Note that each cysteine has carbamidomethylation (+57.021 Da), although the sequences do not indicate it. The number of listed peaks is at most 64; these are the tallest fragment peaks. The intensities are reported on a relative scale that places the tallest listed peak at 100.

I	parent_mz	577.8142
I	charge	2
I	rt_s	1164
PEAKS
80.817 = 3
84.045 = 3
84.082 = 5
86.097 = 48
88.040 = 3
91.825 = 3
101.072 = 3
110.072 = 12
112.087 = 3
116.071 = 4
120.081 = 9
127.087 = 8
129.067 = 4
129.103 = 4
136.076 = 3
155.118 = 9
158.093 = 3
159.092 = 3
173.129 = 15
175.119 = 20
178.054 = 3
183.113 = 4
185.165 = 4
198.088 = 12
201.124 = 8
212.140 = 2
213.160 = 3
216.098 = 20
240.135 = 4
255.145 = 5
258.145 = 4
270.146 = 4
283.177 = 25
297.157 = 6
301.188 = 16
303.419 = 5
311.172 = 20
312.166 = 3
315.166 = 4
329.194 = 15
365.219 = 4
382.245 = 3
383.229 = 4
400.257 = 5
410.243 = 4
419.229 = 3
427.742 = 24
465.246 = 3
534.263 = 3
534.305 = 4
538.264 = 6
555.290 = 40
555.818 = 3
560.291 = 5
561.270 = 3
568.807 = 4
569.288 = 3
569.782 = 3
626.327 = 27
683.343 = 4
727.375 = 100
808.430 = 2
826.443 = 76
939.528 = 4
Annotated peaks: 84.05: imm(E-H2O), 86.10: imm(L/I), 101.07: a2, 112.09: imm(R-NH3), 129.07: b2, 158.09: y1-NH3, 173.13: int(SI-CO), 175.12: y1, 183.11: int(SI-H2O), 185.17: int(IV-CO), 198.09: b3-H2O, 201.12: int(SI), 213.16: int(IV), 216.10: b3, 240.14: int(GSI-H2O), 255.15: y2-NH3, 258.15: int(GSI), 270.15: int(TAP), 311.17: b4-H2O, 312.17: y3-NH3, 329.19: y3, 410.24: b5-H2O, 538.26: y5-NH3, 555.29: y5, 568.81: prec-H2O²⁺, 626.33: y6, 727.38: y7, 939.53: y9
Matches: {"AGSIVTAPEGPR": "99%"}
Formula: C49H83N15O17; Explained intensity: 58%; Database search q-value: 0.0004; Source protein: D-alanine aminotransferase (dat, A0A0S4KTR3); Position in protein: 190-201; Species: Candidatus Nitrospira

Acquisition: Taxon: Candidatus Nitrospira inopinata. Digestion protease: trypsin. Instrument used: Q Exactive HF. Fragmentation used: HCD.